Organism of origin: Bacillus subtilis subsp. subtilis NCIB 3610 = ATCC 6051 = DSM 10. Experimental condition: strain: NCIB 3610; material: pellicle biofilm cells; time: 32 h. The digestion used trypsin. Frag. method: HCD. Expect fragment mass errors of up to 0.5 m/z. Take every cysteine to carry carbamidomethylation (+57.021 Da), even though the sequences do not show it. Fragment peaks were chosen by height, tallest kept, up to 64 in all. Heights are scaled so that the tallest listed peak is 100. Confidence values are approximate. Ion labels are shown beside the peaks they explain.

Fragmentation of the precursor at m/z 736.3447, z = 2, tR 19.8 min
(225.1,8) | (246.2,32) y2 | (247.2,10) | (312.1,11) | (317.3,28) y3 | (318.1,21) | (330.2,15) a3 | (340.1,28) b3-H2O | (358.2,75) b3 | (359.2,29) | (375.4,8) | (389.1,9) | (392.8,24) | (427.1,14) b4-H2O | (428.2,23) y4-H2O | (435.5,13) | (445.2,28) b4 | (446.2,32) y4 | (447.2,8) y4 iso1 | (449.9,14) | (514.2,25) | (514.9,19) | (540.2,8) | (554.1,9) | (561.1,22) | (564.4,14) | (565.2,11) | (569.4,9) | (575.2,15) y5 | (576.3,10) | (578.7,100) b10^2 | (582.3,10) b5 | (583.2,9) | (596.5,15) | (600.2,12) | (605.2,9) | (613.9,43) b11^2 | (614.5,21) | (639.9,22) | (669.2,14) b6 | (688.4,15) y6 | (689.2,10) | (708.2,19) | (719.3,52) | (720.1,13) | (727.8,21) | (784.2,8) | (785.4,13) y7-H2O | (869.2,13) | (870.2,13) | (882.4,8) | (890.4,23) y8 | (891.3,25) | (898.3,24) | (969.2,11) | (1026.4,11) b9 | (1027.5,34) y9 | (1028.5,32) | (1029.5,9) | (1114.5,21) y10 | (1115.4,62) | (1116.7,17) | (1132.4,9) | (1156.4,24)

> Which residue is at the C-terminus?
Residue: lysine (K).

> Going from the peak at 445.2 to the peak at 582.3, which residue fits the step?
Delta = 137.1; match: histidine (H) (residue mass 137.1).

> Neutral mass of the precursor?
That works out to 1470.675 Da: (m/z − 1.00728) × 2.

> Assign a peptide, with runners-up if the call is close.
#1 GHYSHSDIEEAVK (0.99)

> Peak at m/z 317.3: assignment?
m/z 317.3 represents y3, namely the last 3 residues (AVK), charge 1+.

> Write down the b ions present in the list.
b3, b4, b5, b6, b9, b10 and b11.

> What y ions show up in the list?
y2, y3, y4, y5, y6, y8, y9 and y10.